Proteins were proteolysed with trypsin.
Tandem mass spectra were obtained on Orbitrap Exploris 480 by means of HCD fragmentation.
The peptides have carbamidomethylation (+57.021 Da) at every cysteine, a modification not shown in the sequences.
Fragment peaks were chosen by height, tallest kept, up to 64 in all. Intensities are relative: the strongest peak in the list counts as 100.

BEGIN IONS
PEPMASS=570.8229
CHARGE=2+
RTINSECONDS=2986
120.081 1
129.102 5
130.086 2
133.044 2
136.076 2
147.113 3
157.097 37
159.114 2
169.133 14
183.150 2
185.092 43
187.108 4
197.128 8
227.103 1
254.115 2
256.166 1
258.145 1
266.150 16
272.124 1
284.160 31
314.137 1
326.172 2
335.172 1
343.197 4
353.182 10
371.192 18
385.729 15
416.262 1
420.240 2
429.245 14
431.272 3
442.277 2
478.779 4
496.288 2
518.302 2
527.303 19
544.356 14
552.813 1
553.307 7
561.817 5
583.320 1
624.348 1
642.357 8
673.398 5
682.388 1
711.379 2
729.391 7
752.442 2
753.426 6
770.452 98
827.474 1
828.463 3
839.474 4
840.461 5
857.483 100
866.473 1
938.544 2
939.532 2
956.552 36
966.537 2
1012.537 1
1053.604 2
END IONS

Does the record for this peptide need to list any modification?
None.

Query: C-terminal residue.
It is lysine (K).

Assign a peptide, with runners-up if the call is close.
1. SPVSPELRQK (confidence 99%)

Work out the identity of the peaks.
{"y1-H2O": 129.102, "y1-NH3": 130.086, "y1": 147.113, "a2": 157.097, "internal-VS-CO": 159.114, "internal-PV-CO": 169.133, "b2": 185.092, "internal-VS": 187.108, "internal-PV": 197.128, "internal-PE": 227.103, "a3": 256.166, "y2-NH3": 258.145, "b3-H2O": 266.150, "b3": 284.160, "internal-SPE": 314.137, "a4": 343.197, "b4-H2O": 353.182, "b4": 371.192, "y6 2+": 385.729, "y7-H2O 2+": 420.240, "y7 2+": 429.245, "y3": 431.272, "y8 2+": 478.779, "internal-PELR": 496.288, "y9-H2O 2+": 518.302, "y9 2+": 527.303, "y4": 544.356, "p-H2O 2+": 561.817, "internal-PELRQ": 624.348, "y5": 673.398, "y6-H2O": 752.442, "y6-NH3": 753.426, "y6": 770.452, "y7-H2O": 839.474, "y7-NH3": 840.461, "y7": 857.483, "b8": 866.473, "y8-H2O": 938.544, "y8-NH3": 939.532, "y8": 956.552, "y9": 1053.604}

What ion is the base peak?
The ion observed at m/z 857.483 is y7. It represents the last 7 residues (SPELRQK), charge 1+.

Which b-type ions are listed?
b2, b3, b4 and b8.

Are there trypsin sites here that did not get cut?
The count is 1, after R8.